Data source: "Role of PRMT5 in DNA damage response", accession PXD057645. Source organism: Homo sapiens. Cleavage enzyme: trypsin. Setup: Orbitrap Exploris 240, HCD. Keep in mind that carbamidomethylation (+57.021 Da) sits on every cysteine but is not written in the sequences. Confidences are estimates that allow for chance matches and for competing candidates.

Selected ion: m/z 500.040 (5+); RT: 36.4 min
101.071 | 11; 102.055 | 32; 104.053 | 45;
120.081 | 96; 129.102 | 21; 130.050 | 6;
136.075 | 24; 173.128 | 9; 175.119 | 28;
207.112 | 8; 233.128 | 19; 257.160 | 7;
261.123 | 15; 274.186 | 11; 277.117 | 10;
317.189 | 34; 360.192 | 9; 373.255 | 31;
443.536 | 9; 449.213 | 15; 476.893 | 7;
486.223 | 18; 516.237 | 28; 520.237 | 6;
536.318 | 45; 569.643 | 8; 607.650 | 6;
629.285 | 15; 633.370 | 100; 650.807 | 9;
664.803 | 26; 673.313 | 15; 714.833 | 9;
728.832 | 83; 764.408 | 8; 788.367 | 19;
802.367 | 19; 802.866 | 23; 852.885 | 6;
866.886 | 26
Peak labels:
y1 175.119
y2 274.186
y3 373.255
y4 536.318
y5 633.370
y5^2 317.189
y6 764.408
b8^2 516.237
b10^2 629.285
b11^2 664.803
b11^3 443.536
b12^2 728.832
b12^3 486.223
b13^2 802.367
b14^2 866.886
y2-NH3 257.160
PY-CO internal 233.128
PY internal 261.123
FE internal 277.117
PYV internal 360.192
imm(Q) 101.071
imm(E) 102.055
imm(M) 104.053
imm(F) 120.081
imm(Y) 136.075
b13^2+i 802.866
Potential peptides: {"ACREKDRDPEAQFEMPYVVR": 0.99}
Modifications: only the fixed ones; Elemental formula: C106H166N32O34S2; Monoisotopic mass: 2495.1686 Da; Share of listed intensity explained: 84%; Cleavages seen: 11 of 19; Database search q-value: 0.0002; Protein: Protein arginine N-methyltransferase 5 (PRMT5, O14744); Protein's organism: Homo sapiens; Residues the ladder does not order: A1-D8, P9-E10